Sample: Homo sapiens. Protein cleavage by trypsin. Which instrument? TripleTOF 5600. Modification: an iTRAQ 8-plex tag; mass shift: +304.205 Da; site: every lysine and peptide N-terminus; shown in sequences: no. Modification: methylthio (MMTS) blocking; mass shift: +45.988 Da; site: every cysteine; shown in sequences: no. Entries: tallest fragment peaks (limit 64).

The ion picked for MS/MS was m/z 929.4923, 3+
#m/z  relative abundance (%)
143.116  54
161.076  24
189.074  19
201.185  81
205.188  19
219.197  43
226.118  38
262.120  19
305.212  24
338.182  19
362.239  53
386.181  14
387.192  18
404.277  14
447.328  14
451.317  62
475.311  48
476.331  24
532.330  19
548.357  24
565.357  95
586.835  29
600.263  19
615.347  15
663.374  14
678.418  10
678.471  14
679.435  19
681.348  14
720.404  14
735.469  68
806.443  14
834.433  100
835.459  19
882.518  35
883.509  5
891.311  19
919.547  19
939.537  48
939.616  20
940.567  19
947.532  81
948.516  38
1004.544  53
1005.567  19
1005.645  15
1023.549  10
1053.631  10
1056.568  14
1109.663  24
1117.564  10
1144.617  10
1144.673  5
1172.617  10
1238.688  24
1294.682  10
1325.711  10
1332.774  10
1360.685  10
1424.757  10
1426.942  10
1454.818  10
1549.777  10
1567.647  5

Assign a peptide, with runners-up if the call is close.
GIGMGNIGPAGMGMEGIGFGINK
Estimated confidence: secure

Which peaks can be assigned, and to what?
226.118 [internal-GPA]; 305.212 [intact tag]; 362.239 [b1]; 447.328 [a2]; 451.317 [y1]; 475.311 [b2]; 532.330 [b3]; 565.357 [y2]; 663.374 [b4]; 720.404 [b5]; 735.469 [y4]; 806.443 [a6]; 834.433 [b6]; 882.518 [y5]; 939.537 [y6]; 947.532 [b7]; 1004.544 [b8]; 1109.663 [y8]; 1172.617 [b10]; 1238.688 [y9]; 1360.685 [b12]

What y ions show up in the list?
y1, y2, y4, y5, y6, y8 and y9.

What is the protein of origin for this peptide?
Heterogeneous nuclear ribonucleoprotein M (HNRNPM, P52272), residues 323 to 345.

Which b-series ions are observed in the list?
b1, b2, b3, b4, b5, b6, b7, b8, b10 and b12.

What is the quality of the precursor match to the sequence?
The calculated value is m/z 929.4919, and the resulting error is +0.4 ppm.